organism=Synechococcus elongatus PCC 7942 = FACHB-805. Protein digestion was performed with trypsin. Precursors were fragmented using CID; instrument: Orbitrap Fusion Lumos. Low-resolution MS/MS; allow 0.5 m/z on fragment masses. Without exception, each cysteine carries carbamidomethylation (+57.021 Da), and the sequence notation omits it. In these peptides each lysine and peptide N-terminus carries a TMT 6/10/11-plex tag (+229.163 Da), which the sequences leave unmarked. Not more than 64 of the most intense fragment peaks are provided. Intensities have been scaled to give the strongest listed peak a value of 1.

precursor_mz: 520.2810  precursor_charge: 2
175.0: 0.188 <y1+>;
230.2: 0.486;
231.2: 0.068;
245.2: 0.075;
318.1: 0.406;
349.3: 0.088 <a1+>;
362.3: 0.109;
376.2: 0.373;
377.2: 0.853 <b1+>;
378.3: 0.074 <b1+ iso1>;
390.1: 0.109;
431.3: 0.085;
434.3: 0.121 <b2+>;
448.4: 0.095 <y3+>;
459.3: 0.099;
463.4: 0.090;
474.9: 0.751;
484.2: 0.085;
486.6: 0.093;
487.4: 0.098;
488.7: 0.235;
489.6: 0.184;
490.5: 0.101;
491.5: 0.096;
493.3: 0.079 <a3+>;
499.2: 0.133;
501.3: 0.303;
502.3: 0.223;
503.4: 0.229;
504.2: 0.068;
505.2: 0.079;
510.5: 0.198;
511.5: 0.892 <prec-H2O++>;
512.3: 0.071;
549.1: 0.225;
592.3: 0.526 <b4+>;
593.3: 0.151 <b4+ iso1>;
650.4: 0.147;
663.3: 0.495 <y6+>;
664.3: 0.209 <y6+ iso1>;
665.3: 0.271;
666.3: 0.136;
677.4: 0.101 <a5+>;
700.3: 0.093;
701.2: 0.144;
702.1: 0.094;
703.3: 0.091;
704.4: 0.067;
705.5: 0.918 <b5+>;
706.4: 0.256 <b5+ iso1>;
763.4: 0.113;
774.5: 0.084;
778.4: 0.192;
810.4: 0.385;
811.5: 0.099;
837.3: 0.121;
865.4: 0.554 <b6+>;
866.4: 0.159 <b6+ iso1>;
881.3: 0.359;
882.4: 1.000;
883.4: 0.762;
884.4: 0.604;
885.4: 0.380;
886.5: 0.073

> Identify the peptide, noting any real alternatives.
FGSAICR
Probability: 95%

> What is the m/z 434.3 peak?
What appears at m/z 434.3 is b2+, namely the first 2 residues (FG), charge 1+.